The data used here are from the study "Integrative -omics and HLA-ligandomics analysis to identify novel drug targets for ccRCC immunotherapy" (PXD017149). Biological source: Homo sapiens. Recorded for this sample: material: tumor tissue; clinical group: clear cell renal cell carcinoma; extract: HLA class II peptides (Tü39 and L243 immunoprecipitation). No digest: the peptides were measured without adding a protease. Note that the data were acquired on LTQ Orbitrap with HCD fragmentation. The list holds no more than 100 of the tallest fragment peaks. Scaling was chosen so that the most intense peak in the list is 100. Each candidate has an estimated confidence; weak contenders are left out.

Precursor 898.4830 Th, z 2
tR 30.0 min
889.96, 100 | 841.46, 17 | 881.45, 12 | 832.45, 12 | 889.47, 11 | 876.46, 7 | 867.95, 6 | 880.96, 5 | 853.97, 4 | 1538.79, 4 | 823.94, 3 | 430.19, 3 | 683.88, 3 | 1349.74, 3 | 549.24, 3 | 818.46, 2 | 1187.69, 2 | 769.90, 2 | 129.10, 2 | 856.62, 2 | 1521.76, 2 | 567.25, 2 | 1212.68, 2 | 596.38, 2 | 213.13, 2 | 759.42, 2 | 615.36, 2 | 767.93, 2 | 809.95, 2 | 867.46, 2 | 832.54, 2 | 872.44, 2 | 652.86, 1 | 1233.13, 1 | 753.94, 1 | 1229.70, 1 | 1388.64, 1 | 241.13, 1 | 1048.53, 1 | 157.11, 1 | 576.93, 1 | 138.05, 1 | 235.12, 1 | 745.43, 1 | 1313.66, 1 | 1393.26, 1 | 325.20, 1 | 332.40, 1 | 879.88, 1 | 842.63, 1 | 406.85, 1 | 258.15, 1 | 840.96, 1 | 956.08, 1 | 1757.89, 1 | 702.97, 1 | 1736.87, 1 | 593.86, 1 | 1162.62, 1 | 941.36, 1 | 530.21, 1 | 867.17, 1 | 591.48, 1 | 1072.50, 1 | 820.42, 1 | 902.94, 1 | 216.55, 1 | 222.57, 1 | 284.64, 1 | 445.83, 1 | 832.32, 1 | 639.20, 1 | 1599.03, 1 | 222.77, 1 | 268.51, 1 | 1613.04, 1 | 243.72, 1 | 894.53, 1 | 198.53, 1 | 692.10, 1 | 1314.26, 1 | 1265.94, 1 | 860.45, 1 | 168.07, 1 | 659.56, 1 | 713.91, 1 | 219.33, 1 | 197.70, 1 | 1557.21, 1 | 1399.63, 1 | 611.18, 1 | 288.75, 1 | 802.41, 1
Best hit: RTPKIQVYSRHPAEN [99%]
Molecular formula: C78H126N26O23 | Calculated monoisotopic mass: 1794.9489 Da | Cleavages seen: 9 of 14 | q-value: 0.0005 | Protein's organism: Homo sapiens | Order not fixed by the main ion series: P3-K4, V7-R10, P12-A13
Peak labels:
mz,ion
430.19,y4
567.25,y5
1072.50,y9
1313.66,y11
1538.79,y13
769.90,y13++
820.42,y14++
258.15,b2
596.38,b5
1229.70,b10
615.36,b10++
683.88,b11++
767.93,b13++
832.45,b14++
549.24,y5-H2O
1521.76,y13-NH3
241.13,b2-NH3
1212.68,b10-NH3
1349.74,b11-NH3
759.42,b13-NH3++
823.94,b14-NH3++
889.47,precursor-H2O++
889.96,precursor-NH3++
235.12,internal-HP